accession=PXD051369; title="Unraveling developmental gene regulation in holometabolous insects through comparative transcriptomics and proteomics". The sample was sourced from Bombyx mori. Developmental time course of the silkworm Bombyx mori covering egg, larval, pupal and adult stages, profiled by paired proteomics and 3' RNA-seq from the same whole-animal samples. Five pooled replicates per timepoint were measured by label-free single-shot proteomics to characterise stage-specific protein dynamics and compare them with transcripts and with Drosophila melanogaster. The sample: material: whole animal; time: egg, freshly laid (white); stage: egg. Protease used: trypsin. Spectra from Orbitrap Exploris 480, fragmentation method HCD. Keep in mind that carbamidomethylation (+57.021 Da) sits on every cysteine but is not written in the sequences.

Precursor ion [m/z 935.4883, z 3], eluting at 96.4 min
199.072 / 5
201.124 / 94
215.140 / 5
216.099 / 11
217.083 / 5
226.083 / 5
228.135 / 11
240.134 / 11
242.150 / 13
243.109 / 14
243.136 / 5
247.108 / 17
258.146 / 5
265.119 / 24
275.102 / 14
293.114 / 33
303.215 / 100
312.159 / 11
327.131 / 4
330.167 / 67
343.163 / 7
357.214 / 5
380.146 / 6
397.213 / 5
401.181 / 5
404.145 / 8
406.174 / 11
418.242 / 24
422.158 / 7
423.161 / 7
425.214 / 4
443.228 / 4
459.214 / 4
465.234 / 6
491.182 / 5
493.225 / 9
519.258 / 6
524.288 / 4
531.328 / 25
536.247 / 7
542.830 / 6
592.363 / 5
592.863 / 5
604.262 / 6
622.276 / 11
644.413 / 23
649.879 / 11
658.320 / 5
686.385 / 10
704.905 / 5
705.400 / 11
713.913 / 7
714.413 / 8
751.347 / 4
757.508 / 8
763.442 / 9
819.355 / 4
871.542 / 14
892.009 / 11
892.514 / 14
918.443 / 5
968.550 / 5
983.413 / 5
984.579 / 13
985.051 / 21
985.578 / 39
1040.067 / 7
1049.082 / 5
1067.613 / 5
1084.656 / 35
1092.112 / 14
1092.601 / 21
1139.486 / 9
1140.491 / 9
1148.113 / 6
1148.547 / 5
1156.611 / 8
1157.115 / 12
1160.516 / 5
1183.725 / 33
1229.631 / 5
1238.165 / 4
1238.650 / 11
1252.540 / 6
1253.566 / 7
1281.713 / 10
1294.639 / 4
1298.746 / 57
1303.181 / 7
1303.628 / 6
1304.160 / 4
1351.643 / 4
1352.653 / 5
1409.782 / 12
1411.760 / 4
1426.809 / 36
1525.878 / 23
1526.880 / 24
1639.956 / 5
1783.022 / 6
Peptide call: SLEYESQGQGSIVQN[Deamidated]VVNNLIIDKR
Probability: 99%
Elemental formula: C120H198N34O43 | Monoisotopic mass: 2803.4352 Da | Precursor mass error: +2.8 ppm | Matched intensity: 79% | Precursor neutral mass: 2803.443 Da
Peaks accounted for: 199.072 -> internal ES-H2O, 201.124 -> b2, 215.140 -> internal LE-CO, 216.099 -> internal SQ, 217.083 -> internal ES, 228.135 -> internal VQ, 240.134 -> internal GSI-H2O, 243.109 -> internal GQG, 243.136 -> internal LE, 258.146 -> internal GSI, 265.119 -> internal EY-CO, 275.102 -> internal EY-H2O, 293.114 -> internal EY, 303.215 -> y2, 312.159 -> b3-H2O, 330.167 -> b3, 343.163 -> internal VQN[Deamidated], 357.214 -> internal IDK, 380.146 -> internal YES, 401.181 -> internal SQGQ, 404.145 -> internal EYE-H2O, 418.242 -> y3, 422.158 -> internal EYE, 465.234 -> a4, 493.225 -> b4, 531.328 -> y4, 542.830 -> y9++, 592.363 -> y10++, 592.863 -> y10++ 13C, 604.262 -> b5-H2O, 622.276 -> b5, 644.413 -> y5, 649.879 -> y11++, 704.905 -> y12-H2O++, 705.400 -> y12-NH3++, 713.913 -> y12++, 714.413 -> y12++ 13C, 757.508 -> y6, 763.442 -> y13++, 819.355 -> b7-H2O, 871.542 -> y7, 892.009 -> y16++, 892.514 -> y16++ 13C, 968.550 -> y8-NH3, 985.578 -> y8, 1040.067 -> y19-NH3++, 1067.613 -> y9-NH3, 1084.656 -> y9, 1092.112 -> y20++, 1148.113 -> y21-NH3++, 1156.611 -> y21++, 1157.115 -> y21++ 13C, 1183.725 -> y10, 1229.631 -> y22-NH3++, 1238.165 -> y22++, 1281.713 -> y11-NH3, 1298.746 -> y11, 1409.782 -> y12-NH3, 1426.809 -> y12, 1525.878 -> y13, 1526.880 -> y13 13C, 1783.022 -> y16